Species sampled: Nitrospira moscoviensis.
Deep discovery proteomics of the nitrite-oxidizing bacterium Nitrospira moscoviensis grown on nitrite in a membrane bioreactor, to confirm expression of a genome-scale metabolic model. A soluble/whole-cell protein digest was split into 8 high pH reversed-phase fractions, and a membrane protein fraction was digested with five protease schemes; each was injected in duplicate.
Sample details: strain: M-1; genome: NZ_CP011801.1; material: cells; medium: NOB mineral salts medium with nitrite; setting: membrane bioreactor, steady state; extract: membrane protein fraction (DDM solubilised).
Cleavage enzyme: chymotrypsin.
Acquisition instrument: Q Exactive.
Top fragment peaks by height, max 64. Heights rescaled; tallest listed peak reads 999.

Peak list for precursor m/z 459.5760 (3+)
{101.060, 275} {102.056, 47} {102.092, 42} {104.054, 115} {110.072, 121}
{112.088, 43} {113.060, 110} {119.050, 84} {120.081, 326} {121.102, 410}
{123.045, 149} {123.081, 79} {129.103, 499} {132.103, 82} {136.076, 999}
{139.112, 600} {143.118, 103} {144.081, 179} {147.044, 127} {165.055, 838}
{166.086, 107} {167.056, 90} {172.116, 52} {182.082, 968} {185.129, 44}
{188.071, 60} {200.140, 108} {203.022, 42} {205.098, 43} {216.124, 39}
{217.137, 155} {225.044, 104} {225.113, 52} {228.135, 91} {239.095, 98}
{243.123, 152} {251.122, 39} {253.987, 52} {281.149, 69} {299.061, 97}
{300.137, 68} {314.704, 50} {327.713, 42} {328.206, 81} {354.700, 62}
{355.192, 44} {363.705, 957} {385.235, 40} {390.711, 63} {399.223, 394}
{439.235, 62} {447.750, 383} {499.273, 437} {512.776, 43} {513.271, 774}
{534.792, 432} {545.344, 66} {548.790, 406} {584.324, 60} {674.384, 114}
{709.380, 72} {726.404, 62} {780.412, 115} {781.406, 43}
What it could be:
1. RRNALDAPMAVY - very high, 99%
Mods: none
Calculated mass: 1375.7031 Da
From protein: 1,4-alpha-glucan branching enzyme GlgB (glgB, A0A0K2GH17)
Location: 151-162
Neutral mass: 1375.706 Da
Termini: one end was not made by the enzyme
Interpreted peaks:
{101.060, 275}[?] {102.056, 47}[?] {102.092, 42}[?] {104.054, 115}[imm(M)] {110.072, 121}[?]
{112.088, 43}[imm(R-NH3)] {113.060, 110}[?] {119.050, 84}[?] {120.081, 326}[?] {121.102, 410}[?]
{123.045, 149}[?] {123.081, 79}[?] {129.103, 499}[?] {132.103, 82}[?] {136.076, 999}[imm(Y)]
{139.112, 600}[?] {143.118, 103}[?] {144.081, 179}[?] {147.044, 127}[?] {165.055, 838}[?]
{166.086, 107}[?] {167.056, 90}[?] {172.116, 52}[?] {182.082, 968}[y1] {185.129, 44}[internal-AL]
{188.071, 60}[?] {200.140, 108}[?] {203.022, 42}[?] {205.098, 43}[?] {216.124, 39}[?]
{217.137, 155}[?] {225.044, 104}[?] {225.113, 52}[?] {228.135, 91}[?] {239.095, 98}[?]
{243.123, 152}[?] {251.122, 39}[?] {253.987, 52}[?] {281.149, 69}[y2] {299.061, 97}[?]
{300.137, 68}[internal-APM] {314.704, 50}[?] {327.713, 42}[?] {328.206, 81}[?] {354.700, 62}[b6-H2O^2]
{355.192, 44}[b6-NH3^2] {363.705, 957}[b6^2] {385.235, 40}[?] {390.711, 63}[b7-NH3^2] {399.223, 394}[b7^2]
{439.235, 62}[b8-NH3^2] {447.750, 383}[b8^2] {499.273, 437}[?] {512.776, 43}[?] {513.271, 774}[b9^2]
{534.792, 432}[?] {545.344, 66}[?] {548.790, 406}[b10^2] {584.324, 60}[?] {674.384, 114}[?]
{709.380, 72}[b6-NH3] {726.404, 62}[b6] {780.412, 115}[b7-NH3] {781.406, 43}[?]